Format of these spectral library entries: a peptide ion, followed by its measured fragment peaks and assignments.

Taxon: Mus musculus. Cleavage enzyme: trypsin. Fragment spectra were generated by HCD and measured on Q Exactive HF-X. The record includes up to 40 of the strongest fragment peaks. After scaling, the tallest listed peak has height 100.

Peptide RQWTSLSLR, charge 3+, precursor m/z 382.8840
- 84.045[3] imm. Q-17
- 84.081[10]
- 86.097[100] imm. L/I
- 87.056[1]
- 110.072[17]
- 120.081[24]
- 130.065[66]
- 157.133[16]
- 173.129[21] int(SL-28)
- 175.119[36] y1
- 201.123[12] int(SL)
- 213.615[6]
- 214.626[9]
- 222.129[17]
- 285.167[17] b2
- 288.203[8] y2
- 349.190[8]
- 375.235[50] y3
- 387.714[11]
- 392.708[6]
- 401.712[13]
- 425.225[10]
- 443.246[14]
- 444.256[15]
- 471.244[12] b3
- 488.319[20] y4
- 500.289[10]
- 511.311[5]
- 554.282[7] b4-18
- 575.351[34] y5
- 626.338[4]
- 631.331[4] a5
- 641.310[8] b5-18
- 659.324[9] b5
- 697.375[8]
- 767.390[1]
- 773.422[1]
- 784.412[1]
- 810.453[1]
Match confidence: confident

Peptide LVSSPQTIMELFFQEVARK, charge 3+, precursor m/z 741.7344
- 171.076[23]
- 185.165[100] a2
- 213.160[39] b2
- 226.119[22] int(PQ)
- 228.134[10]
- 244.166[17]
- 263.070[35]
- 299.063[9]
- 309.156[9] int(PQT-18)
- 327.167[13] int(PQT)
- 341.221[8]
- 358.209[9]
- 561.229[10]
- 586.330[93]
- 596.305[11]
- 602.363[10] y5
- 613.328[8]
- 614.317[9]
- 696.377[10]
- 697.362[10]
- 714.388[55]
- 720.403[18]
- 730.423[13] y6
- 802.376[13]
- 806.433[9] y13^2+
- 813.457[54]
- 877.491[22] y7
- 918.987[46] y15^2+
- 926.540[22]
- 1006.018[26] y17^2+
- 1024.557[22] y8
- 1054.598[13]
- 1111.625[13]
- 1137.637[16] y9
- 1198.651[16]
- 1266.681[17] y10
- 1327.696[18]
- 1397.723[35] y11
- 1510.809[12] y12
- 1611.854[11] y13
Match confidence: confident

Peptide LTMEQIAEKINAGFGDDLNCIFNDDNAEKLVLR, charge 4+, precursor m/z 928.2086
- 258.110[18] int(EQ)
- 261.091[25] int(ME)
- 288.203[25] y2
- 328.169[31] b3-18
- 387.272[26] y3
- 389.149[32] int(MEQ)
- 475.223[18] b4
- 500.356[27] y4
- 603.280[29] b5
- 627.349[16]
- 628.450[21] y5
- 643.837[16] y11^2+
- 671.372[32]
- 716.368[20] b6
- 717.372[50] y12^2+
- 773.914[24]
- 825.420[35] y14^2+
- 882.441[58] y15^2+
- 890.497[17]
- 942.576[29] y8
- 973.486[29]
- 999.170[32]
- 999.492[30]
- 1036.523[27] y28^3+
- 1057.597[38] y9
- 1073.542[24]
- 1082.526[70]
- 1156.565[33]
- 1157.607[24]
- 1172.629[29] y10
- 1184.576[59] y21^2+
- 1220.581[29]
- 1277.108[35] y23^2+
- 1286.672[72] y11
- 1334.161[23]
- 1342.676[16]
- 1416.715[21] y12-17
- 1433.738[100] y12
- 1546.819[24]
- 1649.840[21] y14
Match confidence: confident

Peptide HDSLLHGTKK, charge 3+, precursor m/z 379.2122
- 83.061[3]
- 84.045[4]
- 84.081[41] imm. K-17
- 86.097[30] imm. L/I
- 86.103[2]
- 110.072[100] imm. H
- 129.103[60] y1-18
- 130.087[15] y1-17
- 145.098[9]
- 147.113[14] y1
- 157.134[10]
- 214.480[8]
- 253.093[15] b2
- 269.163[5]
- 272.172[4]
- 276.667[4] y5-18^2+
- 285.671[6] y5^2+
- 340.125[7] b3
- 369.225[5]
- 373.211[6] prec-18^3+
- 415.266[5] y4-18
- 433.278[12] y4
- 435.201[7] b4-18
- 453.209[16] b4
- 487.300[10]
- 504.270[4]
- 537.328[6]
- 538.297[5] a5
- 566.295[14] b5
- 570.334[9] y5
- 587.354[5]
- 608.365[2]
- 645.375[2]
- 658.387[2]
- 683.418[2] y6
- 703.352[1] b6
- 737.419[1]
- 755.441[1]
- 852.457[1]
- 870.477[1]
Match confidence: confident